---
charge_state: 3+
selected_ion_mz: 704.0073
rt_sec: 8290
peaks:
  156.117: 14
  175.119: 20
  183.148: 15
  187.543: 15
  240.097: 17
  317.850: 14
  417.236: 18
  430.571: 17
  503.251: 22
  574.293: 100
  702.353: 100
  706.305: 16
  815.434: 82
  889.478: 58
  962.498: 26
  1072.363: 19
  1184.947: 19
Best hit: NTVM[Oxidation]C[Carbamidomethyl]AVVEQFLQAEQAR [highly likely]
Modified residues: oxidation on M4 and carbamidomethylation on C5
Molecular formula: C88H144N26O30S2
Monoisotopic mass: 2108.9983 Da
Backbone bonds with an ion: 6 of 17
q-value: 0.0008
Explained peaks: 175.119 y1, 503.251 y4, 574.293 y5, 702.353 y6, 815.434 y7, 962.498 y8

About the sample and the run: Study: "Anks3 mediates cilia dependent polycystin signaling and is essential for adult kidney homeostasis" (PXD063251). Organism: Mus musculus. The sample: strain: Pkd1 flox/flox; Pax8rtTA; TetOCre; material: primary kidney cell culture; extract: anti-Anks3 immunoprecipitate, 75 kDa gel band. Peptides were generated by digestion with trypsin. The instrument in this experiment was Q Exactive Plus.